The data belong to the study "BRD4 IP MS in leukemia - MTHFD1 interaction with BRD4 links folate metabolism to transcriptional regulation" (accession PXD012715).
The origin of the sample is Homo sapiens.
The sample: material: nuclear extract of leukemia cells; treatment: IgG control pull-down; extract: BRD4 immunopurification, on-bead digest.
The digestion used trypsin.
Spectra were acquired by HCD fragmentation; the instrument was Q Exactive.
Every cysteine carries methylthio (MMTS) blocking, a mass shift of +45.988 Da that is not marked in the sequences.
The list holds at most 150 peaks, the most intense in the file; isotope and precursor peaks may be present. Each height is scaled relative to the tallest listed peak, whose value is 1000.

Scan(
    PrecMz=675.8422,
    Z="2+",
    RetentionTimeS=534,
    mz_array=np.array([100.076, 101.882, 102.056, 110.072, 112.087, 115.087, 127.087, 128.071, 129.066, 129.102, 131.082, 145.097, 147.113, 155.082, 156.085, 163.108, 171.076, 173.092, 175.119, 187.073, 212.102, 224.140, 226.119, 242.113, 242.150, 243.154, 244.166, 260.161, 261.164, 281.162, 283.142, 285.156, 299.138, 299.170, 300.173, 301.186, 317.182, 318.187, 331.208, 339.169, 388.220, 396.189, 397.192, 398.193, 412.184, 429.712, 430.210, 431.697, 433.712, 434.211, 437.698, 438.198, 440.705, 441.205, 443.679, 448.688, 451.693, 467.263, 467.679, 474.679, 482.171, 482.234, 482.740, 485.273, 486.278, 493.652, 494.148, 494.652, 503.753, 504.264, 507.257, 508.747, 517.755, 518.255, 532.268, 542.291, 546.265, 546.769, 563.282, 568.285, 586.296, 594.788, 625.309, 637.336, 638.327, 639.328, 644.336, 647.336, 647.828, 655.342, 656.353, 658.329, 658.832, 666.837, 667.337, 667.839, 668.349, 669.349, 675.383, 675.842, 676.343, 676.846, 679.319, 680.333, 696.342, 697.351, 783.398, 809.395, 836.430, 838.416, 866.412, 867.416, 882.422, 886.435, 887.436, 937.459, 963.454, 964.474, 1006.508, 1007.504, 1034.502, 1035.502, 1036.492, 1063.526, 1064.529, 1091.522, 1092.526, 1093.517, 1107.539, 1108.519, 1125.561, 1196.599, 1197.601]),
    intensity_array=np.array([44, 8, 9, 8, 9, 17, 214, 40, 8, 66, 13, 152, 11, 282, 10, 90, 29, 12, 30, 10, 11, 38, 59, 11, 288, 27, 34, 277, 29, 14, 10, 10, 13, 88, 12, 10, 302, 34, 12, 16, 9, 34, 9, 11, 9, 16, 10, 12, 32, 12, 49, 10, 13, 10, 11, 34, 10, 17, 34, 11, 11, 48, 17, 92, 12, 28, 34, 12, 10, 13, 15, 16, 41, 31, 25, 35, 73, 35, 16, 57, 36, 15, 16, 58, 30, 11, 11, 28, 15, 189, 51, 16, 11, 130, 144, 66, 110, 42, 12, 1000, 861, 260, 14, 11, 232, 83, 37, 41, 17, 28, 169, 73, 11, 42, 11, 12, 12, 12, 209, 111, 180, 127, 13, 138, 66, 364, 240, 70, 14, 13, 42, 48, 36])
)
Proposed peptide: GPAGERGSPGPAGP[Oxidation]K (70%); another sequence or form (30%)
Measured neutral mass: 1349.670 Da
Interpreted peaks: parent 2+ = 675.842, parent 2+ iso1 = 676.343, b(13) = 1091.522, y(3) = 317.182, y(2)-H2O = 242.150, b(2) = 155.082, y(2) = 260.161, parent 2+ iso2 = 676.846, b(13) iso1 = 1092.526, a(2) = 127.087, a(12) = 1006.508, b(12) = 1034.502, b(10) = 866.412, parent-NH3 2+ = 667.337, a(13) = 1063.526, parent-H2O 2+ = 666.837, b(12) iso1 = 1035.502, a(12) iso1 = 1007.504, y(5) = 485.273, y(3)-H2O = 299.170, b(13) 2+ = 546.265, b(10) iso1 = 867.416, parent-NH3 2+ iso1 = 667.839, y(1)-H2O = 129.102, a(13) iso1 = 1064.529, b(3) = 226.119, b(6) = 568.285, b(11) 2+ = 482.234, y(13) = 1196.599, y(12) = 1125.561, b(9) = 809.395, b(12) 2+ = 517.755, y(9) = 783.398, y(13) iso1 = 1197.601, y(6) = 542.291, b(13) 2+ iso1 = 546.769, b(9)-H2O 2+ = 396.189, y(3) iso1 = 318.187, b(10) 2+ = 433.712, b(12) 2+ iso1 = 518.255, y(14)-H2O 2+ = 638.327, internal GP[Oxidation] = 171.076, y(2) iso1 = 261.164, a(10) = 838.416, y(14) 2+ = 647.336, y(2)-H2O iso1 = 243.154, b(11) 2+ iso1 = 482.740, internal SPGP = 339.169, b(7) = 625.309, y(12) 2+ = 563.282, b(12)-H2O 2+ = 508.747, internal GSPG = 299.138, y(3)-H2O iso1 = 300.173, b(10) 2+ iso1 = 434.211, y(5) iso1 = 486.278, b(11) = 963.454, internal GSP = 242.113, y(1) = 147.113, internal GE = 187.073, b(2) iso1 = 156.085, b(4) = 283.142, imm R-NH3 = 112.087, b(5) = 412.184, y(4) = 388.220, imm E = 102.056, internal AG = 129.066